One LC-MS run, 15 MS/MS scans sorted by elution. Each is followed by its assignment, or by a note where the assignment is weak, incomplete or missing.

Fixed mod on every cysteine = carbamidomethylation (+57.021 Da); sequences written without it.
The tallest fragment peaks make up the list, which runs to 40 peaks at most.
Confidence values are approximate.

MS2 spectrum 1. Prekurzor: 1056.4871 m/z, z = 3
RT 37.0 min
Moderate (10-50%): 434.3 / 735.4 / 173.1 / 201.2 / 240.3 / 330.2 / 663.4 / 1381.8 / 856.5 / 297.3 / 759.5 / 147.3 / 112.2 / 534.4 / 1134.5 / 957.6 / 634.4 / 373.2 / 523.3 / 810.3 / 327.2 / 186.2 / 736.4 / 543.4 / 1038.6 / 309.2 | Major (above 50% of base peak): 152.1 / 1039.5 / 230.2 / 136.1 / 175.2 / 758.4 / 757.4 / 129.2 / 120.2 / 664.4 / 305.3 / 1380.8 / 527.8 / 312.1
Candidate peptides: {"AGDRDEPDMM[Oxidation]PAATQALPTQPPEGAAEEVR at M+1": 0.35, "AGDRDEPDM[Oxidation]MPAATQALPTQPPEGAAEEVR at M+1": 0.25}
The doubt is over which residue is modified.
Annotated peaks (top candidate): y1 175.2, y9 957.6, y10++ 527.8, y13 1380.8, b2 129.2, b8 856.5, b10 1134.5, y13 isotope 1381.8

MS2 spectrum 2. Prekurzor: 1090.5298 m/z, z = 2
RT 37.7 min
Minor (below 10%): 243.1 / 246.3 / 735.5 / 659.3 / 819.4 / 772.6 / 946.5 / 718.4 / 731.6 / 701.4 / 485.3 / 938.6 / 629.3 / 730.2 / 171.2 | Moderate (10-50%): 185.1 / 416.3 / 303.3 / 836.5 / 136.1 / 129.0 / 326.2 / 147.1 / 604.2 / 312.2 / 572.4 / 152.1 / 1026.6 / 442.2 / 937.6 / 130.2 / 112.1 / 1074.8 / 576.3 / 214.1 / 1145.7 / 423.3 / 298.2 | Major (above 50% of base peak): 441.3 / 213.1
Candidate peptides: {"[Delta:H(2)C(2)]-ADIDYNTSEAHTTYGVIGVK": 0.90}
Modifications: an acetaldehyde adduct on the N-terminus
Precursor error: +0.8 ppm
Matched intensity: 72%
Order taken from the database: A1-D2, N6-T7, S8-E9, A10-H11, G15-V16
Annotated peaks: y1 147.1, y2 246.3, y3 303.3, y4 416.3, y6 572.4, y7 735.5, y8 836.5, y9 937.6, y11 1145.7, b2 213.1, b3 326.2, b4 441.3, b5 604.2, b7 819.4, b4-H2O 423.3, b6-NH3 701.4, a2 185.1, a3 298.2, a5 576.3, b6 or y7-NH3 718.4, immonium Y 136.1, b4 isotope 442.2, y9 isotope 938.6

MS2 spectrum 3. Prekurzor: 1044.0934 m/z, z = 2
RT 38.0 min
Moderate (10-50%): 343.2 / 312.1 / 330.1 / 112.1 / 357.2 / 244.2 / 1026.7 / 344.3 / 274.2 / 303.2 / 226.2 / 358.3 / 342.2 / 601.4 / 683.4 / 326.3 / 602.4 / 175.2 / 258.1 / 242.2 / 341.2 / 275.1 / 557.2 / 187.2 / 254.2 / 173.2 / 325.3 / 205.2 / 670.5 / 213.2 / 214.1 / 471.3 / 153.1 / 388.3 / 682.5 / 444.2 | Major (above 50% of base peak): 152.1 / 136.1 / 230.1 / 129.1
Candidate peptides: {"TQLIDVIAEKAELSKTQAK at M+1": 0.60}
Annotated peaks: b2 230.1, b3 343.2, b6 670.5, y1-H2O 129.1, y5-H2O 557.2, b2-NH3 213.2, b3-H2O 325.3, b3-NH3 326.3

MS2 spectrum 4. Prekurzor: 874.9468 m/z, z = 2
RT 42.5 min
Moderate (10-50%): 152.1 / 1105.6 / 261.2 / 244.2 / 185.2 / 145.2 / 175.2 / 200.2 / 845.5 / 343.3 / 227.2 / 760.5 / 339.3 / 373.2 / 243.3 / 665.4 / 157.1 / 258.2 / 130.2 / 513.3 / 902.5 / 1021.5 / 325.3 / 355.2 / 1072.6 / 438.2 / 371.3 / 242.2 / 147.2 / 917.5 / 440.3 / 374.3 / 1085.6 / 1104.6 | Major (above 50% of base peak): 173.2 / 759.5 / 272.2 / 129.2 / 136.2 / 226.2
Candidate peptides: {"TAVASTITSHDAGYINK": 0.99}
Modifications: none
Precursor error: +2.8 ppm
Matched intensity: 47%
Order taken from the database: T1-A2, S5-I7, T8-S9, H10-D11, A12-Y14
Annotated peaks: y1 147.2, y2 261.2, y3 374.3, y6 665.4, y8 917.5, y10 1105.6, b2 173.2, b3 272.2, b4 343.3, y1-H2O 129.2, y2-H2O 243.3, b4-H2O 325.3, b6-H2O 513.3, a2 145.2, a3 244.2, immonium Y 136.2

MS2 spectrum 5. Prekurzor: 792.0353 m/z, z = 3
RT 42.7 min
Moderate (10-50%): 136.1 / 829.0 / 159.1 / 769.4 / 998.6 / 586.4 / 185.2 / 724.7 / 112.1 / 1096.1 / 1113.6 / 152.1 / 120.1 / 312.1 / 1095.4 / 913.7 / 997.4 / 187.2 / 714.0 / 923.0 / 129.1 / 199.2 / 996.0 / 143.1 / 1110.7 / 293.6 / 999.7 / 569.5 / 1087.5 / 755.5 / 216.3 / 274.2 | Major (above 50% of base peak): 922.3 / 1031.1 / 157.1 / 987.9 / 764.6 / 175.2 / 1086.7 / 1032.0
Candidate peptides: {"ALQSMWETWQEMHEPGTRR at M+1": 0.98}
Modifications: none
Matched intensity: 49%
Order taken from the database: A1-L2, W9-E14, P15-R18
Annotated peaks: y1 175.2, y5 586.4, y11++ 714.0, y12++ 764.6, y13++ 829.0, y14++ 922.3, y15++ 987.9, y16++ 1031.1, y17++ 1095.4, b2 185.2, y5-NH3 569.5, y12-H2O++ 755.5, a2 or y1-H2O 157.1, immonium W 159.1

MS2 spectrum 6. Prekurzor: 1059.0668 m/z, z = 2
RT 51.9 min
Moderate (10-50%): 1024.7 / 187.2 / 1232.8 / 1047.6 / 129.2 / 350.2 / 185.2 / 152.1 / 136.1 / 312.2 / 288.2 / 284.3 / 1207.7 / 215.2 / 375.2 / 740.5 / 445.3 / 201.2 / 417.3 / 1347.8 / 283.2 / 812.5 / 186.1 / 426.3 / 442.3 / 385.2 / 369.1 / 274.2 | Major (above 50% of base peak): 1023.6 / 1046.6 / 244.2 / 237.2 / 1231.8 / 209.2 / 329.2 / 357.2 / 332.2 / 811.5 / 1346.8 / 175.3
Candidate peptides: {"AGDIITSLN[Deamidated]GKPLNSFAELR": 0.90}
Modifications: deamidation on N9
Precursor error: +1.2 ppm
Matched intensity: 42%
Order taken from the database: I5-L8, G10-K11, P12-A17
Annotated peaks: y1 175.3, y2 288.2, y3 417.3, y9 1046.6, y11 1231.8, y12 1346.8, y19++ 1023.6, b2 129.2, b3 244.2, b4 357.2, a5 442.3, y9 isotope 1047.6, y11 isotope 1232.8, y12 isotope 1347.8

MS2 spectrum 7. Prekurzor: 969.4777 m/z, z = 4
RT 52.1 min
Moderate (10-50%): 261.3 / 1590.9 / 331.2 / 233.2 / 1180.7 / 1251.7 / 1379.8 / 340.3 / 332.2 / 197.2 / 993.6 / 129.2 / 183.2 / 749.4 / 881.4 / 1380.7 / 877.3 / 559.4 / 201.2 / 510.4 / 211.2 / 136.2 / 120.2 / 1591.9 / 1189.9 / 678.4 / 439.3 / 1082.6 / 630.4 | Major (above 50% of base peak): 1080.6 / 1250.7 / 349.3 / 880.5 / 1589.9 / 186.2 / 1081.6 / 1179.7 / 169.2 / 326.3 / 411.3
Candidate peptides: {"FLAETDQGPVPVEITAVEDDHVVVDGN[Deamidated]HM[Oxidation]LAGQNLK": 0.15, "FLAETDQGPVPVEITAVEDDHVVVDGNHM[Oxidation]LAGQNLK at M+1": 0.10, "FLAETDQ[Deamidated]GPVPVEITAVEDDHVVVDGNHM[Oxidation]LAGQNLK": 0.10}
Annotated peaks (top candidate): y5 559.4, y6 630.4, y22++ 1189.9, b2 261.3, y1-H2O 129.2, a2 233.2, immonium F 120.2

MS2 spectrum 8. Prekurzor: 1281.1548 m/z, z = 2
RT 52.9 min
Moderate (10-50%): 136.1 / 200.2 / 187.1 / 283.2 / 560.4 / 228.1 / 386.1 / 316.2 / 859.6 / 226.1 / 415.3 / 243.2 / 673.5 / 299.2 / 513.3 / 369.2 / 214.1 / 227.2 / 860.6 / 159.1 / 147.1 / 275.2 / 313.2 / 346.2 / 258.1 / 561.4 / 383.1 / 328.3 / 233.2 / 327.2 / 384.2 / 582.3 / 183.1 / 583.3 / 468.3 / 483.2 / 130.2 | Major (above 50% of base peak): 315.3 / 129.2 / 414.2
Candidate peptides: {"GEQVVNIGSQDMNDNVWLTLAKK at M+2": 0.85}
Modifications: none
Matched intensity: 41%
Order taken from the database: G1-E2, N6-V16, T19-L20
Annotated peaks: y1 147.1, y2 275.2, y3 346.2, y5 560.4, y6 673.5, y7 859.6, b2 187.1, b3 315.3, b4 414.2, b5 513.3, y1-H2O 129.2, y3-H2O 328.3

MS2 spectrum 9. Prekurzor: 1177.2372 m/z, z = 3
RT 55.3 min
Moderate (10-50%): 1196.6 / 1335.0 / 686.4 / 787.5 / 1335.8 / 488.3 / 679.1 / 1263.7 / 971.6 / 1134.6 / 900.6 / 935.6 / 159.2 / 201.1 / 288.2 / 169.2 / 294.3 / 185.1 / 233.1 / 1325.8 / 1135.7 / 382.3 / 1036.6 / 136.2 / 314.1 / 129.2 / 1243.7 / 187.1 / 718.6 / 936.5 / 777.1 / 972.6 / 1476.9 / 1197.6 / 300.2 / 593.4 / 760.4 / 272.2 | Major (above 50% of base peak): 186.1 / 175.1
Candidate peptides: {"EMAESVTNPQRPPVIWIGAQECTGCTESLLR": 0.90}
Modifications: only the fixed ones
Precursor error: +2.8 ppm
Matched intensity: 40%
Order taken from the database: M2-N8, P9-R11, P12-Q20, G24-C25, T26-E27, S28-L29
Annotated peaks: y1 175.1, y2 288.2, y4 488.3, y6 718.6, y8 935.6, y9 1036.6, y10 1196.6, y11 1325.8, y23++ 1335.0, y30+++ 1134.6, b11 1243.7, b3-H2O 314.1, a2 233.1, immonium W 159.2, y8 isotope 936.5, y10 isotope 1197.6

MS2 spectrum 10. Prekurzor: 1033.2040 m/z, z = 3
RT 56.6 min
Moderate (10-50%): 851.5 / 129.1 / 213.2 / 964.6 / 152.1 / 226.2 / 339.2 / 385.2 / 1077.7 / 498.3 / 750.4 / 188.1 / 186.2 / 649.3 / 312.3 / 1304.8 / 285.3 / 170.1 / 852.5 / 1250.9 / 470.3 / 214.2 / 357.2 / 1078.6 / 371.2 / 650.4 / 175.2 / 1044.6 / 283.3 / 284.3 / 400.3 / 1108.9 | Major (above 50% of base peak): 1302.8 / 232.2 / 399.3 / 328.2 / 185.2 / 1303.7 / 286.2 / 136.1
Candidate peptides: {"LVDAVVNAVEHYNEIKPQLLTTGGTSDGR at M+1": 0.50, "LVDAVVNAVEHYN[Deamidated]EIKPQLLTTGGTSDGR": 0.35, "LVDAVVNAVEHYNEIKPQ[Deamidated]LLTTGGTSDGR": 0.10, "LVDAVVN[Deamidated]AVEHYNEIKPQLLTTGGTSDGR": 0.05}
The extra dalton could be deamidation or an isotope peak.
Annotated peaks (top candidate): y1 175.2, y2 232.2, y7 649.3, y8 750.4, y9 851.5, y10 964.6, y11 1077.7, y13 1302.8, y20++ 1108.9, y23++ 1250.9, b2 213.2, b3 328.2, b4 399.3, b5 498.3, a2 185.2, a4 371.2, a5 470.3, immonium Y 136.1, b4 isotope 400.3, y9 isotope 852.5, y11 isotope 1078.6, y13 isotope 1303.7

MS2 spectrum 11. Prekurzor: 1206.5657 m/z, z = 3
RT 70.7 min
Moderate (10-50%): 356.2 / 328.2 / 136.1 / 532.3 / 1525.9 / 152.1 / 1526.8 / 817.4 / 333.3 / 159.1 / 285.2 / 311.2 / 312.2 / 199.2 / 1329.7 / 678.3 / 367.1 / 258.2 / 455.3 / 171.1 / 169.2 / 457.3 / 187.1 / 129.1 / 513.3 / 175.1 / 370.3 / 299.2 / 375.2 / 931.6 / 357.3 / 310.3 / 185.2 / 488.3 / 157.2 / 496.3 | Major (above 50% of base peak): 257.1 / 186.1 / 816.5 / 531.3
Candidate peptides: {"ANAVVSMYNYDRPSWTGLVYPTECYFPTWK at M+2": 0.85}
Modifications: only the fixed ones
Matched intensity: 47%
Order taken from the database: A1-N2, S6-W15, T16-Y25, P27-T28, W29-K30
Annotated peaks: y2 333.3, y4 531.3, y5 678.3, y15++ 931.6, b2 186.1, b3 257.1, b4 356.2, b5 455.3, y4-H2O 513.3, b2-NH3 169.2, a4 328.2, y1-H2O or b3++ 129.1, immonium Y 136.1, immonium W 159.1

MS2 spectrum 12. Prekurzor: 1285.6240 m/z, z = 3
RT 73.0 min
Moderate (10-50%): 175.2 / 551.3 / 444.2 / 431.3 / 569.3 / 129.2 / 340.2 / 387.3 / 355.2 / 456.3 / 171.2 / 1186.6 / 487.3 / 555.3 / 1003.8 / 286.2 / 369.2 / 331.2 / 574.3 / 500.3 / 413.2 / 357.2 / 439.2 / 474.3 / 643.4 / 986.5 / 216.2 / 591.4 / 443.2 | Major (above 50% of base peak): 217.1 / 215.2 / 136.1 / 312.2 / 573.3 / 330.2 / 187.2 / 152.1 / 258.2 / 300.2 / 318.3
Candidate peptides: no peptide assigned

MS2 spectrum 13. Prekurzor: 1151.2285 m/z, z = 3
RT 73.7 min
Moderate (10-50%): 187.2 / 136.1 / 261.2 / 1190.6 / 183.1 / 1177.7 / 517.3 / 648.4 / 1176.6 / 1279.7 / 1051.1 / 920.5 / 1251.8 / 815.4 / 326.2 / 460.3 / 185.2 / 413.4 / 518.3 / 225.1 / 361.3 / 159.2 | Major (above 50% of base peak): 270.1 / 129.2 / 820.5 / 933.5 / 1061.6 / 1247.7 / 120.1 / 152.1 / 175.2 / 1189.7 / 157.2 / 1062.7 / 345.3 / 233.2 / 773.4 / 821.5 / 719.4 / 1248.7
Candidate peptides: {"GVLFNSGEFN[Deamidated]GLDHEAAFNAIADKLTAMGVGER": 0.45, "GVLFNSGEFNGLDHEAAFNAIADKLTAMGVGER at M+1": 0.25, "GVLFN[Deamidated]SGEFNGLDHEAAFNAIADKLTAMGVGER": 0.15}
The extra dalton could be deamidation or an isotope peak.
Annotated peaks (top candidate): y1 175.2, y3 361.3, y4 460.3, y5 517.3, y6 648.4, y7 719.4, y8 820.5, y9 933.5, y10 1061.6, y11 1176.6, y12 1247.7, y15++ 773.4, y20++ 1051.1, b2 157.2, b3 270.1, immonium F 120.1, y8 isotope 821.5, y10 isotope 1062.7, y12 isotope 1248.7

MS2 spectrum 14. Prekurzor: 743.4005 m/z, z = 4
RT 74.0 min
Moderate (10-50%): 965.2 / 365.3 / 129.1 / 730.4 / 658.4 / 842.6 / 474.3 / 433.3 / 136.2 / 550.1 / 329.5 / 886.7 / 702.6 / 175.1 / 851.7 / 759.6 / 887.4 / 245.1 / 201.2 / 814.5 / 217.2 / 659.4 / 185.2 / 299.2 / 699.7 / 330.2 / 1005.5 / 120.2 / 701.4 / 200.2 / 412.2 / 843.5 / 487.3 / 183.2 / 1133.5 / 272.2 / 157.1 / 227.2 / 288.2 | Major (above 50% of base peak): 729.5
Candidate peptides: {"RYIPQAIAQGVAAIIAEAKDEATDGEIR at M+1": 0.98}
Modifications: none
Matched intensity: 67%
Order taken from the database: R1-I3, P4-Q5, A8-Q9, A13-I14, I15-A18, D20-D24, G25-E26
Annotated peaks: y1 175.1, y2 288.2, y4 474.3, y9 1005.5, y10 1133.5, y14++ 759.6, y16++ 851.7, y17++ 887.4, y19++ 965.2, b3 433.3, b3++ 217.2, b5 658.4, b5++ 329.5, b6 729.5, b6++ 365.3, b7 842.6, b10++ 550.1, y1-H2O 157.1, a1 129.1, a7 or y24+++ 814.5, immonium Y 136.2, b6 isotope 730.4, b7 isotope 843.5

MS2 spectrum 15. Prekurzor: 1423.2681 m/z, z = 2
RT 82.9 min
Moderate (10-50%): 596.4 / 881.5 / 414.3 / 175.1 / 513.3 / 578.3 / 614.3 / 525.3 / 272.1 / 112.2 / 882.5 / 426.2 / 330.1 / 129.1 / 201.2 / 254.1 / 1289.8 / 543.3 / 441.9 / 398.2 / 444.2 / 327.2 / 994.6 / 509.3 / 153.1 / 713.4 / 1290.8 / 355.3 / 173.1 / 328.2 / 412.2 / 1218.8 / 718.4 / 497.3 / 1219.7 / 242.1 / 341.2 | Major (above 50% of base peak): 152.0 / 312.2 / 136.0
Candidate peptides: {"SISTATAVTAQIIAQVASHIYGGTTINR at M+1": 0.90}
Modifications: none
Matched intensity: 37%
Order taken from the database: S1-I2, S3-V16, S18-H19, G22-N27
Annotated peaks: y1 175.1, y7 718.4, y8 881.5, y9 994.6, y11 1218.8, y12 1289.8, b2 201.2, y2-NH3 272.1, b6-H2O 543.3, b7-H2O 614.3, b8-H2O 713.4, a2 173.1, immonium Y 136.0, y8 isotope 882.5, y11 isotope 1219.7, y12 isotope 1290.8

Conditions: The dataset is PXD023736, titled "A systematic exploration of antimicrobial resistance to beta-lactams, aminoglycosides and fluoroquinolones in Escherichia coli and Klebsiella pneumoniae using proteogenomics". Organism: Escherichia coli. Conditions of this sample: material: cell pellet; medium: Mueller-Hinton II broth; time: overnight culture. The proteins had been digested by trypsin. Acquisition details: instrument Orbitrap Fusion Lumos, fragmentation HCD. Expect fragment mass errors of up to 0.5 m/z.